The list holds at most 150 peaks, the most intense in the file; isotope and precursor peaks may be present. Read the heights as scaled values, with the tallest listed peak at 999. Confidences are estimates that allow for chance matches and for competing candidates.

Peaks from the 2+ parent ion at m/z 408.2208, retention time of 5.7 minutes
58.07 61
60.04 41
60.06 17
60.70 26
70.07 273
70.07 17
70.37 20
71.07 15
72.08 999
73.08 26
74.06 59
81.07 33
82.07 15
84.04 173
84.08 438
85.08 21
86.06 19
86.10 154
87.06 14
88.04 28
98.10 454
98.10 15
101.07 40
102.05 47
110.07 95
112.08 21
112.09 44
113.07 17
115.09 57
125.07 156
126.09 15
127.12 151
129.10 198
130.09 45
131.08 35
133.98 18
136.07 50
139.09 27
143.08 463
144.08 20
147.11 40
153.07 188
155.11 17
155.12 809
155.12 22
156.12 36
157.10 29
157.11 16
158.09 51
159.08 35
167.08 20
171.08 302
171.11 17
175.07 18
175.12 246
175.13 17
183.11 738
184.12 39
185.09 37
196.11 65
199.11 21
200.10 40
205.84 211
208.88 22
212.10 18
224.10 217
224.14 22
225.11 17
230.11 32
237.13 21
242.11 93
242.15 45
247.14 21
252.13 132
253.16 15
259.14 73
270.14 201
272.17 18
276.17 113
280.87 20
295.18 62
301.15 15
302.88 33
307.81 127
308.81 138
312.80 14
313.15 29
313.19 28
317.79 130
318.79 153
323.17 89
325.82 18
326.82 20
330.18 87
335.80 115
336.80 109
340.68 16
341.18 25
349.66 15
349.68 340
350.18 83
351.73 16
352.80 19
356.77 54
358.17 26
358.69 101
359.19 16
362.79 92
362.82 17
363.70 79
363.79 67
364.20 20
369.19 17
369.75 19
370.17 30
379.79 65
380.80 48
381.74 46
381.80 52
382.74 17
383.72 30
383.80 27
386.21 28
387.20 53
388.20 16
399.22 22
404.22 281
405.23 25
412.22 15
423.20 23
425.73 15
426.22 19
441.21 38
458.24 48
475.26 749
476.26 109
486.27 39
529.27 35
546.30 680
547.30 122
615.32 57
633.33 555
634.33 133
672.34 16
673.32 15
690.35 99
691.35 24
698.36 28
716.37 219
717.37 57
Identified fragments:
| m/z | ion |
|---|---|
| 72.08 | V immonium |
| 155.12 | a2 |
| 475.26 | y4 |
| 183.11 | b2 |
| 546.30 | y5 |
| 633.33 | y6 |
| 143.08 | int(AA) |
| 98.10 | a1 |
| 404.22 | y3 |
| 175.12 | y1 |
| 270.14 | b3 |
| 84.04 | Q-NH3 immonium |
| 634.33 | y6 13C |
| 252.13 | b3-H2O |
| 547.30 | y5 13C |
| 276.17 | y2 |
| 476.26 | y4 13C |
| 690.35 | y7 |
| 323.17 | b4-H2O |
| 259.14 | y2-NH3 |
| 74.06 | T immonium |
| 115.09 | int(AA-CO) |
| 615.32 | y6-H2O |
| 387.20 | y3-NH3 |
| 158.09 | y1-NH3 |
| 458.24 | y4-NH3 |
| 242.15 | a3 |
| 112.09 | R-NH3 immonium |
| 60.04 | S immonium |
| 200.10 | int(AQ) |
| 101.07 | Q immonium |
| 184.12 | b2 13C |
| 156.12 | a2 13C |
| 529.27 | y5-NH3 |
| 159.08 | int(SA) |
| 131.08 | int(SA-CO) |
| 230.11 | int(QT) |
| 313.19 | a4 |
| 386.21 | y3-H2O |
| 73.08 | V immonium 13C |
| 358.17 | int(SAAQ) |
| 405.23 | y3 13C |
| 341.18 | b4 |
| 691.35 | y7 13C |
| 399.22 | parent-H2O^2+ |
| 144.08 | int(AA) 13C |
| 212.10 | int(QT-H2O) |
| 672.34 | y7-H2O |
| 157.11 | y1-H2O |
| 388.20 | y3-NH3 13C |
| 673.32 | y7-NH3 |
| 126.09 | b1 |
| 301.15 | int(AQT) |
| 412.22 | b5 |
Leading candidate: (+26.02)-VGSAAQTR (prob. 0.45)
Measured neutral mass: 814.427 Da

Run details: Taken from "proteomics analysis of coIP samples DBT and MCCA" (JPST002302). The sample was obtained from Mus musculus. Sample details: genotype: wild type; treatment: IgG control pull-down. Proteins were proteolysed with trypsin. MS/MS on Q Exactive, fragmentation by HCD.